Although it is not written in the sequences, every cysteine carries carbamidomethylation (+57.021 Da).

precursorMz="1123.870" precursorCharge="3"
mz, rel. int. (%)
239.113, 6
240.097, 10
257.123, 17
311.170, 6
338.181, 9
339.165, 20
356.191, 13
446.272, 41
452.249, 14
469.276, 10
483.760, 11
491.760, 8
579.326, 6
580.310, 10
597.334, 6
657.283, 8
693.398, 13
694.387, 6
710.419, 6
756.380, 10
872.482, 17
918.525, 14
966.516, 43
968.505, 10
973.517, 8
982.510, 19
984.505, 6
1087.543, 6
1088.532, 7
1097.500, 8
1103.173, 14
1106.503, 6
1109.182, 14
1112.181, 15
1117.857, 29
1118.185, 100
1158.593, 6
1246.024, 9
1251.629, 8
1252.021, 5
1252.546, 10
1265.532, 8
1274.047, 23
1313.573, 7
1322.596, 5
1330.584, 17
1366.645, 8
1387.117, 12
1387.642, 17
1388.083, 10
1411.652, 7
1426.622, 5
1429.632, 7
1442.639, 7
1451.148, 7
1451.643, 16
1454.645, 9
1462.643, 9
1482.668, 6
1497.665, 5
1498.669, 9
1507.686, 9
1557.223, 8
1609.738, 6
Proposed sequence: QQVLQLLGSNETGSSASGTNSNANTPTLDSLAR with a potassium ion in place of a proton (+37.956 Da) (unlocalised)
Probability: 40%
Alternative assignments: none found
Precursor neutral mass: 3368.588 Da
Peaks accounted for: 239.113 b2-H2O, 240.097 b2-NH3, 257.123 b2, 338.181 b3-H2O, 339.165 b3-NH3, 356.191 b3, 446.272 y4, 452.249 b4-NH3, 469.276 b4, 579.326 b5-H2O, 580.310 b5-NH3, 597.334 b5, 693.398 b6-NH3, 710.419 b6, 872.482 y8, 973.517 y9, 1117.857 precursor-H2O³⁺, 1118.185 precursor-NH3³⁺, 1158.593 y11, 1265.532 y26-NH3²⁺, 1274.047 y26²⁺, 1330.584 y27²⁺, 1387.117 y28²⁺, 1442.639 y29-NH3²⁺, 1451.148 y29²⁺, 1451.643 y29²⁺ 13C, 1498.669 y30-H2O²⁺, 1507.686 y30²⁺, 1557.223 y31²⁺

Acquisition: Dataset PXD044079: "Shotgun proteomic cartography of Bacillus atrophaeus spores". The sample comes from Bacillus atrophaeus ATCC 9372. Recorded for this sample: strain: ATCC 9372; material: spores; extract: SDS-PAGE single band, trypsin digest. Proteins were subjected to digestion with trypsin. Data acquired on Q Exactive HF.